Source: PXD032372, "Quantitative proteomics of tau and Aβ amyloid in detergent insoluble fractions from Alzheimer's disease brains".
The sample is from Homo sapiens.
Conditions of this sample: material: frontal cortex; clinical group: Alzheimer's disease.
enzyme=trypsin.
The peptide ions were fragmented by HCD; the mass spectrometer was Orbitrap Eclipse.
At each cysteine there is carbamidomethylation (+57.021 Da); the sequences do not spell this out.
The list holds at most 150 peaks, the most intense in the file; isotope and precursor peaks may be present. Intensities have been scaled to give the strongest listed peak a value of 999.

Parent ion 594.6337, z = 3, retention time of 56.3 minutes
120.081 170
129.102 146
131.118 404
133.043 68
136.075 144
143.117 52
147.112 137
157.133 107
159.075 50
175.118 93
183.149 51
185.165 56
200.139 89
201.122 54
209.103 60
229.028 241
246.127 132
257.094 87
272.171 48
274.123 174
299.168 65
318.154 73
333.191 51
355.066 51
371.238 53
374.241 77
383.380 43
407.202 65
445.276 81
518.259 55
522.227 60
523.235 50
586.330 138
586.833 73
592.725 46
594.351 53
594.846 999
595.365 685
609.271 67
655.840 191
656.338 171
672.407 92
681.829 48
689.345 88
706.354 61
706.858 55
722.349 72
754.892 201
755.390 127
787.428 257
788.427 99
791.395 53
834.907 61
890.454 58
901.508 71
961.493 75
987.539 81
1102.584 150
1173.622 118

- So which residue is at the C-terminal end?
  Lysine, i.e. K.

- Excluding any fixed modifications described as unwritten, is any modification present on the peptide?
  Yes (deamidation on N10).

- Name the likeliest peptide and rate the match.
  LCPTHADSLN[+0.9840]NLANIK
ID confidence: 0.95

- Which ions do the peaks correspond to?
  [(147.112, "y1"), (374.241, "y3"), (445.276, "y4"), (672.407, "y6"), (787.428, "y7"), (987.539, "y9"), (1102.584, "y10"), (1173.622, "y11"), (655.840, "y12^2"), (706.354, "y13^2"), (754.892, "y14^2"), (834.907, "y15^2"), (274.123, "b2"), (609.271, "b5"), (129.102, "y1-H2O"), (246.127, "a2"), (407.202, "internal PTHA"), (133.043, "Imm-C(cam)"), (656.338, "y12^2+i"), (706.858, "y13^2+i"), (755.390, "y14^2+i"), (788.427, "y7+i")]

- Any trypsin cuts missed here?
  None present.

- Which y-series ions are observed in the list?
  y1, y3, y4, y6, y7, y9, y10, y11, y12, y13, y14 and y15.

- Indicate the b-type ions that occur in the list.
  b2 and b5.